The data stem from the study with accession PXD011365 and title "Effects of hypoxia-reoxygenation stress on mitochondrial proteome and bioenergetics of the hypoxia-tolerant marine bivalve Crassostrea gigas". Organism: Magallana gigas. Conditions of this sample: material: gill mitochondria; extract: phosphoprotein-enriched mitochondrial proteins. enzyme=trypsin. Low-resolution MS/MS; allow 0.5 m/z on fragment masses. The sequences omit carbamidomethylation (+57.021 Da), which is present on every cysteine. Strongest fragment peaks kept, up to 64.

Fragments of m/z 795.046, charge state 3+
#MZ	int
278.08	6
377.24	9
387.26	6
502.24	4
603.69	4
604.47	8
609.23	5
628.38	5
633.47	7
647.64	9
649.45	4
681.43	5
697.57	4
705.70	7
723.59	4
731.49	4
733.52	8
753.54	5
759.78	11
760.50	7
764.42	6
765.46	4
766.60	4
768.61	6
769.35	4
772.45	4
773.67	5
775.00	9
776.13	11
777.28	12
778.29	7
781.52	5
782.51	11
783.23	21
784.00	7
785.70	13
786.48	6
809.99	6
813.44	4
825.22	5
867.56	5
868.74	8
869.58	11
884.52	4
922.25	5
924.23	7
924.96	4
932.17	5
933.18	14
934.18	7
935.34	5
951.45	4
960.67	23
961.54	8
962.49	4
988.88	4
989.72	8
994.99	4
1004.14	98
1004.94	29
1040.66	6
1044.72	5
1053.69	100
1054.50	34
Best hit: NYVSGEDLHPSYVSAFEALER
Match confidence: very strong, 99%
Mods: none | Matched intensity: 42% | Bond coverage: 11 of 20 | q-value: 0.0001 | Order not fixed by the main ion series: N1-Y2, H9-V13, F16-L19, E20-R21
Peak annotations: 764.42: y6 | 753.54: y13++ | 809.99: y14++ | 867.56: y15++ | 932.17: y16++ | 960.67: y17++ | 1004.14: y18++ | 1053.69: y19++ | 278.08: b2 | 377.24: b3 | 731.49: b13++ | 775.00: b14++ | 1040.66: b19++